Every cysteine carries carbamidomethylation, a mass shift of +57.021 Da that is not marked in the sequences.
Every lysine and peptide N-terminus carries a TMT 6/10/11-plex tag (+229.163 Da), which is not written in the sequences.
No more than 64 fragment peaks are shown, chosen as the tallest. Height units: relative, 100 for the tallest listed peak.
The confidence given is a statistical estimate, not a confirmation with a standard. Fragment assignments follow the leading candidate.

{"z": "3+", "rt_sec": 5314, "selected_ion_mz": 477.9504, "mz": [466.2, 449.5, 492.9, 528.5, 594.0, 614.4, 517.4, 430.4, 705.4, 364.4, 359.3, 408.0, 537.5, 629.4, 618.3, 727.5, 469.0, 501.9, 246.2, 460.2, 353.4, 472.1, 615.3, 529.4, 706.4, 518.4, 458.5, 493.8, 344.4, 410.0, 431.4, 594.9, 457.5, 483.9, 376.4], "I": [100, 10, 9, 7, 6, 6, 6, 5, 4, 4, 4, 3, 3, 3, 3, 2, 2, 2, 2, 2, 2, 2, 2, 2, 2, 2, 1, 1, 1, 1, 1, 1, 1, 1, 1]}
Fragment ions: 246.2: y2, 359.3: y3, 430.4: y4, 517.4: y5, 618.3: y6, 705.4: y7, 614.4: b4, 727.5: b5, 408.0: b6^2+, 501.9: b8^2+, 537.5: b9^2+, 594.0: b10^2+, 629.4: b11^2+, 449.5: b7-H2O^2+, 492.9: b8-H2O^2+, 431.4: y4 isotope, 518.4: y5 isotope, 615.3: b4 isotope, 706.4: y7 isotope
Peptide: VDVAISTSALAR
Est. probability: 0.90
Formula: C59[13C]4H111N16[15N]O20
Bond coverage: 8 of 11
Protein: COMM domain-containing protein 5 (COMMD5, Q9GZQ3)
Species: Homo sapiens
Precursor neutral mass: 1430.829 Da
Order not fixed by the main ion series: V1-A4

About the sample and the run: The specimen is from Homo sapiens. Protease for the digest: trypsin. Fragmentation used: CID. Fragment masses are of low resolution, good to about 0.5 m/z.